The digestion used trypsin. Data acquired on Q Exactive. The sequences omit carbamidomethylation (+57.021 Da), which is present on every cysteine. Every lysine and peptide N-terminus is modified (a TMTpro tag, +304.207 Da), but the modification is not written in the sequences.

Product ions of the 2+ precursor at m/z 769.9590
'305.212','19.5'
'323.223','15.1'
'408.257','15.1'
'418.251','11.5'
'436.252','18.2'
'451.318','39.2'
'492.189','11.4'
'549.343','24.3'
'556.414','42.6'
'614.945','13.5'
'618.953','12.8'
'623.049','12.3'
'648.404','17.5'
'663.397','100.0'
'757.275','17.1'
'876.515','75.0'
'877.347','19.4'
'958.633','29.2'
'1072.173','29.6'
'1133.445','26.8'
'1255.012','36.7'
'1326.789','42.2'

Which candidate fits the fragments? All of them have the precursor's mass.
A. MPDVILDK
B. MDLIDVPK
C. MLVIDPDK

The answer is C. For the b and y ions, the match counts are 2 for A, 2 for B and 5 for C.

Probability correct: 98%
Peak labels:
m/z 305.212: cleaved tag
m/z 408.257: a1
m/z 436.252: b1
m/z 451.318: y1
m/z 648.404: b3
m/z 663.397: y3
m/z 876.515: b5